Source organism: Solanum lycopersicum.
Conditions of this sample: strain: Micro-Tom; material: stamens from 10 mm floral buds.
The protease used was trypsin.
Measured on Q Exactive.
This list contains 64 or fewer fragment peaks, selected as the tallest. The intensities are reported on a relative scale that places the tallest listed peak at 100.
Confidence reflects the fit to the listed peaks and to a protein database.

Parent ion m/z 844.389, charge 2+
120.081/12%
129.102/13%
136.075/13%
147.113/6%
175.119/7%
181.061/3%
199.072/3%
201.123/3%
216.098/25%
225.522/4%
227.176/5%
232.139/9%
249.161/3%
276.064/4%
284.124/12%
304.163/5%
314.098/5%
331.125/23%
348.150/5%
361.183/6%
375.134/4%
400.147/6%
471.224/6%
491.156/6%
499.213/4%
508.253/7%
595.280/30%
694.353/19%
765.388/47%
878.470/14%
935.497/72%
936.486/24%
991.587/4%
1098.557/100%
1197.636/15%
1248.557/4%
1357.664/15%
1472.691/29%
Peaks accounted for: F immonium = 120.081, Y immonium = 136.075, y1 = 175.119, b2-NH3 = 199.072, b2 = 216.098, y2 = 232.139, int DC(cam) = 276.064, b3-NH3 = 314.098, b3 = 331.125, y3 = 361.183, int DC(cam)V = 375.134, b4 = 491.156, y4 = 508.253, y5 = 595.280, y6 = 694.353, y7 = 765.388, y8 = 878.470, y9 = 935.497, y10 = 1098.557, y11 = 1197.636, y12 = 1357.664, y13 = 1472.691
Plausible peptides: {"SQDC(cam)VYGLAVSFEGR": "99%"}
PTMs: carbamidomethylation on C4
Molecular formula: C72H110N20O25S
Calculated mass: 1686.7672 Da
Protein match: Aminopeptidase (LOC101250430, A0A3Q7HMJ3)
Protein positions: 766-780
Organism: Solanum lycopersicum
Residues the ladder does not order: S1-Q2